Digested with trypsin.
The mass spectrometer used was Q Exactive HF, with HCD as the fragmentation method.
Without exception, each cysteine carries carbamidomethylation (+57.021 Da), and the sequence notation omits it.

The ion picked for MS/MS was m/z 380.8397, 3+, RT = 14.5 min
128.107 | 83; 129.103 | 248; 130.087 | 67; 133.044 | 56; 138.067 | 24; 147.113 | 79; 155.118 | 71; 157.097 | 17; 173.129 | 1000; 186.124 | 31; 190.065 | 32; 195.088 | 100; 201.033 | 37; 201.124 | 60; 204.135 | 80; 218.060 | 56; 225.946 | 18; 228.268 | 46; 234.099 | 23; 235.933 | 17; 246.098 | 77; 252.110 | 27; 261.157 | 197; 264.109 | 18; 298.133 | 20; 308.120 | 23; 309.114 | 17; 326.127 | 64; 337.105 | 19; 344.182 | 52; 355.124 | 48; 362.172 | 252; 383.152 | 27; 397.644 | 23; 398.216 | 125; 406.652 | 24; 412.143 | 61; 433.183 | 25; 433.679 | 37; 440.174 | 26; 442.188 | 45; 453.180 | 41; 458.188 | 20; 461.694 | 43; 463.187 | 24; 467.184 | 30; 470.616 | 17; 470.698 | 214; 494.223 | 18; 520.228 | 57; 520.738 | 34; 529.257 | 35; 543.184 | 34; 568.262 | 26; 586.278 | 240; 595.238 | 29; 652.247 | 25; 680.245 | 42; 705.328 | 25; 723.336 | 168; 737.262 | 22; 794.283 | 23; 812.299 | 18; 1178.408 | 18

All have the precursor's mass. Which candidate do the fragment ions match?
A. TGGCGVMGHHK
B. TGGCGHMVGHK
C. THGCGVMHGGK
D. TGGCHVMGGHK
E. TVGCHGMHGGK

Chosen: E (TVGCHGMHGGK). b and y ions matched to peaks: 2 for A, 2 for B, 6 for C, 4 for D and 12 for E.

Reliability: 99%
Explained peaks: y1 (147.113); y2 (204.135); y3 (261.157); y4 (398.216); y5 (529.257); y6 (586.278); y7 (723.336); y7++ (362.172); y8++ (442.188); y9++ (470.698); y10++ (520.228); b2 (201.124); y1-H2O (129.103); y1-NH3 (130.087); y2-H2O (186.124); y8-NH3++ (433.679); a2 (173.129); internal VG (157.097); internal GC-CO (190.065); internal HG (195.088); internal GC (218.060); internal HGG (252.110); internal HGM (326.127); internal GMHG (383.152); internal GCHG (412.143); internal HGMH (463.187); Imm-C(cam) (133.044)